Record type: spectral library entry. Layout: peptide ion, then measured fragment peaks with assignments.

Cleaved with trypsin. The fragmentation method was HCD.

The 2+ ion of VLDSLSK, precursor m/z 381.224
110.07	5	?
120.08	6	?
129.10	22	y1-H2O
130.09	9	y1-NH3
136.08	2	?
147.11	21	y1
173.13	5	SL-CO internal
175.07	3	DS-CO internal
185.16	100	a2
198.12	2	?
201.12	11	SL internal
203.07	8	DS internal
213.16	14	b2
216.13	17	y2-H2O
217.12	2	y2-NH3
229.12	9	LD internal
234.15	80	y2
270.15	4	SLS-H2O internal
288.16	5	SLS internal
298.14	27	LDS-H2O internal
316.15	26	LDS internal
328.19	2	b3
329.22	2	y3-H2O
347.23	16	y3
358.16	2	?
383.23	5	?
385.17	6	?
401.24	4	?
403.18	8	DSLS internal
411.22	3	?
416.25	3	y4-H2O
429.23	2	LDSL internal
434.26	36	y4
498.26	2	?
516.27	2	?
531.28	10	y5-H2O
532.26	3	y5-NH3
549.29	88	y5
644.36	6	y6-H2O
662.37	71	y6
ID confidence: confident

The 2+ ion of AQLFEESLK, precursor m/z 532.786
104.05	8	?
110.07	4	?
120.08	23	imm F
129.10	13	y1-H2O
130.09	6	y1-NH3
147.11	20	y1
155.08	7	?
166.05	21	?
172.11	5	a2
183.08	46	b2-NH3
197.13	5	?
200.10	100	b2
227.27	8	?
227.28	11	?
233.17	9	LF-CO internal
259.09	4	EE internal
260.20	8	y2
261.16	9	LF internal
277.12	18	FE internal
288.20	5	?
313.19	8	b3
328.11	8	EES-H2O internal
346.12	6	EES internal
347.23	24	y3
372.19	6	?
406.16	12	FEE internal
452.19	5	?
458.26	8	y4-H2O
475.18	8	?
476.27	16	y4
488.26	9	y8-H2O++
493.19	5	FEES internal
587.30	12	y5-H2O
605.31	29	y5
645.35	5	?
646.36	10	?
746.43	5	?
752.38	50	y6
865.47	69	y7
976.50	19	y8-NH3
ID confidence: confident